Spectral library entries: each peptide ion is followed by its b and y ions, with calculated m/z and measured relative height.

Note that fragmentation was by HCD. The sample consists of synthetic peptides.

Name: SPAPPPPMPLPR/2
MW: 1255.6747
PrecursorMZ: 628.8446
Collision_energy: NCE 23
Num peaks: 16
175.12 1 y(1)
185.09 2 b(2)
256.13 4 b(3)
353.18 19 b(4)
404.23 4 y(7)^2+
450.23 1 b(5)
452.76 7 y(8)^2+
482.31 1 y(4)
501.28 100 y(9)^2+
536.80 12 y(10)^2+
585.33 1 y(11)^2+
710.40 1 y(6)
807.45 4 y(7)
904.51 12 y(8)
1001.56 6 y(9)
1072.60 3 y(10)

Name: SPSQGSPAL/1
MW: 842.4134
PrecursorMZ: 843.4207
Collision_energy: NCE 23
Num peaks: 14
185.09 2 b(2)
203.14 1 y(2)
272.12 1 b(3)
300.19 21 y(3)
387.22 6 y(4)
400.18 17 b(4)
444.25 3 y(5)
457.20 11 b(5)
544.24 100 b(6)
572.30 10 y(6)
641.29 4 b(7)
659.34 14 y(7)
712.33 27 b(8)
756.39 4 y(8)

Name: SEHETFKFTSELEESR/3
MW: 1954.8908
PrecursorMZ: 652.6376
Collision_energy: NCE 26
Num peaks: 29
175.12 4 y(1)
217.08 17 b(2)
262.15 48 y(2)
354.14 32 b(3)
391.19 21 y(3)
430.20 11 b(7)^2+
483.18 27 b(4)
503.74 36 b(8)^2+
520.24 51 y(4)
549.26 18 y(9)^2+
554.26 38 b(9)^2+
584.23 16 b(5)
597.77 13 b(10)^2+
613.31 14 y(10)^2+
633.32 59 y(5)
662.30 29 b(11)^2+
686.84 22 y(11)^2+
718.84 17 b(12)^2+
731.30 26 b(6)
737.36 38 y(12)^2+
762.36 42 y(6)
783.36 12 b(13)^2+
801.89 60 y(13)^2+
847.88 16 b(14)^2+
849.39 100 y(7)
859.39 19 b(7)
870.42 42 y(14)^2+
950.44 67 y(8)
1097.51 24 y(9)

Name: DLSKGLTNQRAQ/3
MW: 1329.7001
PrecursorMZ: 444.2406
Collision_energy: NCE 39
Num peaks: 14
147.08 38 y(1)
218.11 14 y(2)
229.12 29 b(2)
316.15 3 b(3)
374.21 49 y(3)
501.27 16 b(5)
502.27 85 y(4)
508.29 13 y(9)^2+
551.80 6 y(10)^2+
614.35 8 b(6)
616.32 83 y(5)
717.36 57 y(6)
830.45 15 y(7)
887.47 100 y(8)

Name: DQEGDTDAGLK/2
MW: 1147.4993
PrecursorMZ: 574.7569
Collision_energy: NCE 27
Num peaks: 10
147.11 16 y(1)
244.09 91 b(2)
317.22 9 y(3)
373.14 15 b(3)
388.26 13 y(4)
503.28 9 y(5)
604.33 17 y(6)
719.36 15 y(7)
776.38 77 y(8)
905.42 100 y(9)

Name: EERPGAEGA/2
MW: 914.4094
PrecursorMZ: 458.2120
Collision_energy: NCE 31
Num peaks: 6
147.08 100 y(2)
415.19 22 b(3)
501.23 21 y(6)
640.30 26 b(6)
769.35 57 b(7)
826.37 25 b(8)

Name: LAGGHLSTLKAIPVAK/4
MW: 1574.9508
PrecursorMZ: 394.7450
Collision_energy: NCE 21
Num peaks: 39
147.11 3 y(1)
185.13 7 b(2)
207.64 3 y(4)^2+
218.15 3 y(2)
218.62 1 b(5)^2+
242.15 1 b(3)
264.18 1 y(5)^2+
275.16 1 b(6)^2+
299.70 1 y(6)^2+
317.22 1 y(3)
363.75 2 y(7)^2+
380.92 1 y(11)^3+
388.24 2 b(12)^3+
414.27 15 y(4)
420.29 1 y(8)^2+
420.59 1 b(13)^3+
426.60 3 y(12)^3+
436.23 2 b(5)
445.61 3 y(13)^3+
453.61 1 b(14)^3+
464.62 56 y(14)^3+
470.81 1 y(9)^2+
488.30 100 y(15)^3+
489.79 2 b(10)^2+
514.33 3 y(10)^2+
525.31 5 b(11)^2+
527.36 2 y(5)
570.87 4 y(11)^2+
581.85 1 b(12)^2+
598.39 6 y(6)
639.40 1 y(12)^2+
667.91 2 y(13)^2+
679.91 1 b(14)^2+
696.42 1 y(14)^2+
726.49 1 y(7)
737.39 2 b(8)
850.48 1 b(9)
978.57 1 b(10)
1049.61 1 b(11)

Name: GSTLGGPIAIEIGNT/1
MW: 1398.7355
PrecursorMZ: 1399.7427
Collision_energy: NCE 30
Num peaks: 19
234.11 6 y(2)
246.11 5 b(3)
291.13 7 y(3)
359.19 10 b(4)
404.21 23 y(4)
416.21 14 b(5)
473.24 14 b(6)
533.26 12 y(5)
570.29 12 b(7)
646.34 12 y(6)
683.37 39 b(8)
717.38 9 y(7)
754.41 100 b(9)
867.49 64 b(10)
927.51 22 y(9)
984.54 6 y(10)
996.54 70 b(11)
1109.62 24 b(12)
1166.64 8 b(13)

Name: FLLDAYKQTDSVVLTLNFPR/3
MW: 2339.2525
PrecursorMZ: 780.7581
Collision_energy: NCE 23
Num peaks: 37
175.12 3 y(1)
261.16 22 b(2)
272.17 27 y(2)
419.24 18 y(3)
430.75 12 y(7)^2+
480.29 15 y(8)^2+
489.27 5 b(4)
490.27 2 b(8)^2+
529.82 2 y(9)^2+
533.28 51 y(4)
540.79 1 b(9)^2+
560.31 7 b(5)
598.30 9 b(10)^2+
641.82 27 b(11)^2+
646.37 45 y(5)
681.37 3 y(12)^2+
691.35 38 b(12)^2+
723.37 15 b(6)
740.89 55 b(13)^2+
747.41 100 y(6)
797.43 18 b(14)^2+
809.45 2 y(14)^2+
847.95 14 b(15)^2+
851.47 6 b(7)
860.50 73 y(7)
890.98 3 y(15)^2+
926.50 4 y(16)^2+
959.57 43 y(8)
979.52 3 b(8)
984.02 8 y(17)^2+
1035.05 9 b(18)^2+
1040.56 13 y(18)^2+
1058.64 3 y(9)
1195.60 3 b(10)
1282.63 7 b(11)
1381.70 15 b(12)
1480.77 5 b(13)

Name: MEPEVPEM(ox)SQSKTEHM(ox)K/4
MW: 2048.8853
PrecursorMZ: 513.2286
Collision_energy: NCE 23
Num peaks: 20
147.11 2 y(1)
261.09 23 b(2)
294.15 1 y(2)
413.52 1 y(10)^3+
431.21 1 y(3)
438.72 2 y(7)^2+
487.19 12 b(4)
488.89 60 y(12)^3+
502.75 1 y(8)^2+
521.91 2 y(13)^3+
546.26 9 y(9)^2+
586.25 11 b(5)
586.26 11 b(15)^3+
597.27 100 y(15)^3+
619.78 10 y(10)^2+
683.31 1 b(6)
684.30 7 y(11)^2+
732.83 43 y(12)^2+
782.36 5 y(13)^2+
846.88 1 y(14)^2+